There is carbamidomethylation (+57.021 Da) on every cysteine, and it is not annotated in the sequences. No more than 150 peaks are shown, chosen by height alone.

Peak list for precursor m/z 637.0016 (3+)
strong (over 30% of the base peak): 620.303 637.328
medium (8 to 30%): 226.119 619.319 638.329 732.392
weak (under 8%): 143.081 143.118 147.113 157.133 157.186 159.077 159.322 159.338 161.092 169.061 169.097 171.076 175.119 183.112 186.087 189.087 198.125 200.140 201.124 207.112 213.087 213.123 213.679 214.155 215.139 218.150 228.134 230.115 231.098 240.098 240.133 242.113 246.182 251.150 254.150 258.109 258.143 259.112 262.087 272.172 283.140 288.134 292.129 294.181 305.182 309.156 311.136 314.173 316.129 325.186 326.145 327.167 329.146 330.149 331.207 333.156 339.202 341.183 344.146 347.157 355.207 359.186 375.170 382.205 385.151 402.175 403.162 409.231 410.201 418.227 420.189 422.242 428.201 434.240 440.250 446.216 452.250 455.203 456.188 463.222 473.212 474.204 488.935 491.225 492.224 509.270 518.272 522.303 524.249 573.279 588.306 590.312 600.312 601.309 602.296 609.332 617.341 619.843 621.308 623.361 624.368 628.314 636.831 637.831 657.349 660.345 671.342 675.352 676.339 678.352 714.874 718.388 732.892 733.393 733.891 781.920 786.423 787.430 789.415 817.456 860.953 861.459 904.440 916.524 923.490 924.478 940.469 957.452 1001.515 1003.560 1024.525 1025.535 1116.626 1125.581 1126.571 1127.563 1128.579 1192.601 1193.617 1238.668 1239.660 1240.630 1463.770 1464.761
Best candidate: STSAVPQITTHYTIHPR
How sure: 0.99
Competing matches: none
Calculated mass: 1907.9854 Da
Error: -1.3 ppm
Intensity explained: 23%
Species: Rattus norvegicus
Residues the ladder does not order: S1-T2, P6-Q7, T13-I14
Fragment ions: 161.09 is a2+; 171.08 is b2-H2O+; 175.12 is y1+; 189.09 is b2+; 240.13 is int. SAV-H2O; 258.11 is b3-H2O+; 258.14 is int. SAV; 259.11 is b3-H2O+ M+1; 272.17 is y2+; 325.19 is int. VPQ; 329.15 is b4-H2O+; 330.15 is b4-H2O+ M+1; 339.20 is int. PQI; 347.16 is b4+; 402.18 is int. THY; 409.23 is y3+; 418.23 is a5+; 440.25 is int. PQIT; 446.22 is b5+; 619.84 is y10++; 623.36 is y5+; 624.37 is y5+ M+1; 671.34 is b7+; 675.35 is y11-NH3++; 732.39 is y12++; 732.89 is y12++ M+1; 733.39 is y12++ M+2; 733.89 is y12++ M+3; 781.92 is y13++; 786.42 is y6+; 787.43 is y6+ M+1; 817.46 is y14++; 860.95 is y15++; 861.46 is y15++ M+1; 923.49 is y7+; 1024.53 is y8+; 1025.54 is y8+ M+1; 1125.58 is y9+; 1238.67 is y10+; 1463.77 is y12+

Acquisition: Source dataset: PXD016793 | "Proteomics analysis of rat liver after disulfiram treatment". The sample was obtained from Rattus norvegicus. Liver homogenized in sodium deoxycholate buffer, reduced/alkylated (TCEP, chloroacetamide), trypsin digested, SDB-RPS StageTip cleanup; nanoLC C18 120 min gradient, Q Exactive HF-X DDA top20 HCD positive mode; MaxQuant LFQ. Sample details: strain: Sprague-Dawley; material: liver; treatment: disulfiram; dose: 100 mg/kg body weight; medium: standard diet; time: 12 weeks. The digestion used trypsin. Dissociation method: HCD.